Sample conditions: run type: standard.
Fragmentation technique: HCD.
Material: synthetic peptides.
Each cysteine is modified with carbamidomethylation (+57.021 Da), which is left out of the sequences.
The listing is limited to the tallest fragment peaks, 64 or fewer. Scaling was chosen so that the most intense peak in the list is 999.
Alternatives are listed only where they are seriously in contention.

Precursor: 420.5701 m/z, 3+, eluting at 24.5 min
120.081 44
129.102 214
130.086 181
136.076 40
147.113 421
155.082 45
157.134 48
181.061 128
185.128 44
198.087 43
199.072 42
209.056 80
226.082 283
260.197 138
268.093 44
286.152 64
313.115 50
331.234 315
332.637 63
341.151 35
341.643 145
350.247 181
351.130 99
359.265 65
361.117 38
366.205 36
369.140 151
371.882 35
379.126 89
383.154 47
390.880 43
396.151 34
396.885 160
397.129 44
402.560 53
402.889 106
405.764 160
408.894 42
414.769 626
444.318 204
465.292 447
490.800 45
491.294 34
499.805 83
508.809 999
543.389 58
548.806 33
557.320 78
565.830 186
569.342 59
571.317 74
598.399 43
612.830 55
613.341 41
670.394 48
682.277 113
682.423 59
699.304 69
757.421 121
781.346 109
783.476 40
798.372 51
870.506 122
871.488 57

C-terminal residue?
K, that is, lysine.

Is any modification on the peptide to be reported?
Nope.

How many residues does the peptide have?
A total of 11 residues.

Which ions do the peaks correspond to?
y(1) +K	147.113
y(2) +I	260.197
y(3) +A	331.234
y(4) +I	444.318
y(5) +V	543.389
y(6)++ +R	350.247
y(7)++ +E	414.769
y(8)++ +T	465.292
y(9)++ +S	508.809
y(10)++ +N	565.830
y(1)-H2O	129.102
y(1)-NH3	130.086
y(7)-H2O++	405.764
y(9)-H2O++	499.805
y(10)-NH3++	557.320
b(2)-H2O	226.082
b(3)-H2O	313.115
b(6)-H2O	699.304
b(7)-H2O	798.372
internal IA-CO	157.134
internal IA	185.128
internal ER	286.152

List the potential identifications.
ENSTERVIAIK - confident, 99%

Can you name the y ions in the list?
y1, y2, y3, y4, y5, y6, y7, y8, y9 and y10.

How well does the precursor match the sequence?
With a calculated m/z of 420.5700, the error comes to +0.3 ppm.